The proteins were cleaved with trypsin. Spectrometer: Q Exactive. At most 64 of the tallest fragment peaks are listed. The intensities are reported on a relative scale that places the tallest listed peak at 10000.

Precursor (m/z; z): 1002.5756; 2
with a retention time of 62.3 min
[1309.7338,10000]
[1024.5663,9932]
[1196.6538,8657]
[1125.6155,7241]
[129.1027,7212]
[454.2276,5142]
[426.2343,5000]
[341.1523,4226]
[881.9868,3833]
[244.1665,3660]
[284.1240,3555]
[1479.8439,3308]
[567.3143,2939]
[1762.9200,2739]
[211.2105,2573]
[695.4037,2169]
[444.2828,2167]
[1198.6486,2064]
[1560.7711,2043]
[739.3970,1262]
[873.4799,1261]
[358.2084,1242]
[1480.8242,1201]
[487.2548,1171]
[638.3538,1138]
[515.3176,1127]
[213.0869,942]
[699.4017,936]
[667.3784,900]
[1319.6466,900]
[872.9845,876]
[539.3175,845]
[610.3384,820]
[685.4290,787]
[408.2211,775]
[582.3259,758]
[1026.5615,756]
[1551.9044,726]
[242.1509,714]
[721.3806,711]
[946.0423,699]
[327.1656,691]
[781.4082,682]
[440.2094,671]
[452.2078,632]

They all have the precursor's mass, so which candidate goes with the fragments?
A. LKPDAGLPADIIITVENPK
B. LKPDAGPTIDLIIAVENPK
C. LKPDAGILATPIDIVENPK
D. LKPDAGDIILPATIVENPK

Best fit: C
How many b and y ions match? 9 for A, 7 for B, 14 for C and 8 for D.

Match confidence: 99%
Fragment ions: {"129.1027": "y1-H2O+", "213.0869": "int(PD)", "242.1509": "int(AGI)", "244.1665": "y2+", "284.1240": "int(PDA)", "358.2084": "y3+", "454.2276": "int(PDAGI)", "487.2548": "y4+", "539.3175": "b11++", "567.3143": "int(PDAGIL)", "582.3259": "b6+", "695.4037": "b7+", "699.4017": "y6+", "872.9845": "y17-H2O++", "873.4799": "y17-NH3++", "881.9868": "y17++", "946.0423": "y18++", "1024.5663": "y9+", "1125.6155": "y10+", "1196.6538": "y11+", "1309.7338": "y12+", "1479.8439": "y14+"}